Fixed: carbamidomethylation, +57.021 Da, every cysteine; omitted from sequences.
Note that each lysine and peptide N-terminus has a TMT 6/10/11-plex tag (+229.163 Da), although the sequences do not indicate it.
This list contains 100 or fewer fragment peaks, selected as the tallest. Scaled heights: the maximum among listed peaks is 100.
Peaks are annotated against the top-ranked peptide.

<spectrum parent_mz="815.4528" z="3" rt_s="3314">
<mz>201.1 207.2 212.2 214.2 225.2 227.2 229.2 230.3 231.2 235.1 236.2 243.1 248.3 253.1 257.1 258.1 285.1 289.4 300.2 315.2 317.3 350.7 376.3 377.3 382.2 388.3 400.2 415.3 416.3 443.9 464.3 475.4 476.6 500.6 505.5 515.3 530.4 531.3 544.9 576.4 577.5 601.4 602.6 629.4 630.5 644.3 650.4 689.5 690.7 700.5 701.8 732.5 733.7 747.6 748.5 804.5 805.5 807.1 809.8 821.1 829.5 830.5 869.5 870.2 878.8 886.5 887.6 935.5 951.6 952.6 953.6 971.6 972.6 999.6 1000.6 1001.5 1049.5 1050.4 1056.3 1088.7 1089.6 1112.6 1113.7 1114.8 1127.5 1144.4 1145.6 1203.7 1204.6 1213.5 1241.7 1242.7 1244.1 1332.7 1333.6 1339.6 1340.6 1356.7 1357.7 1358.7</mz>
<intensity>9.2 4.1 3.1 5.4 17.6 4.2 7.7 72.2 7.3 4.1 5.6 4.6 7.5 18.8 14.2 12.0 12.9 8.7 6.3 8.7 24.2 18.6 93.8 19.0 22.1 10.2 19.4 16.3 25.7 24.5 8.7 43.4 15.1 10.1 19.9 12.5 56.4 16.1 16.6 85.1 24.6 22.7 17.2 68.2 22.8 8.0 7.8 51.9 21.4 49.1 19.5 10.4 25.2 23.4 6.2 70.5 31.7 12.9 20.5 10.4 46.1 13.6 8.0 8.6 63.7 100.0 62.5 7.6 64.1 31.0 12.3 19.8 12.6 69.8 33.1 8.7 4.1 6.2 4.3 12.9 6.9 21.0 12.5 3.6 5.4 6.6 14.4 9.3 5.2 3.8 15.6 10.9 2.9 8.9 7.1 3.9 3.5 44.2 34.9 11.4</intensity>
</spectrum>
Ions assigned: 376.3 is y1 +K, 475.4 is y2 +V, 576.4 is y3 +T, 689.5 is y4 +I, 804.5 is y5 +D, 951.6 is y6 +F, 1088.7 is y7 +H, 544.9 is y7(2+), 1203.7 is y8 +D, 1332.7 is y9 +E, 317.3 is b1 +S, 416.3 is b2 +V, 530.4 is b3 +N, 629.4 is b4 +V, 700.5 is b5 +A, 829.5 is b6 +E, 886.5 is b7 +G, 999.6 is b8 +L, 1112.6 is b9 +I, 1241.7 is b10 +E, 1356.7 is b11 +D, 747.6 is b12(2+) +H, 821.1 is b13(2+) +F, 878.8 is b14(2+) +D, 388.3 is a2, 601.4 is a4, 971.6 is a8, 869.5 is b7-17 or b14-18(2+), 809.8 is precursor-18(3+), 377.3 is y1 iso1, 476.6 is y2 iso1, 531.3 is b3 iso1, 577.5 is y3 iso1, 630.5 is b4 iso1, 690.7 is y4 iso1, 805.5 is y5 iso1, 830.5 is b6 iso1, 887.6 is b7 iso1, 952.6 is y6 iso1, 1000.6 is b8 iso1, 1089.6 is y7 iso1, 1113.7 is b9 iso1, 1204.6 is y8 iso1, 1242.7 is b10 iso1, 1333.6 is y9 iso1, 1357.7 is b11 iso1
Ranked matches:
1. SVNVAEGLIEDHFDITVK, 0.99
Modifications: only the fixed ones | Molecular formula: C104[13C]8H180N24[15N]2O34 | Theoretical neutral mass: 2443.3364 Da | Precursor error: +0.1 ppm | Measured neutral mass: 2443.337 Da | Order not shown by the fragments: none

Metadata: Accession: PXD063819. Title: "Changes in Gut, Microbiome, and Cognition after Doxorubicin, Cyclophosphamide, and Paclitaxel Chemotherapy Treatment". The sample analysed here came from Mus musculus. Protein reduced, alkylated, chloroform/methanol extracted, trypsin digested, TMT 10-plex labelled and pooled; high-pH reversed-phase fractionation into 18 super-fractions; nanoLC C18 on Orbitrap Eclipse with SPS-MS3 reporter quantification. Cleavage enzyme: trypsin. Measured on Orbitrap Eclipse. Fragment tolerance: 0.5 m/z.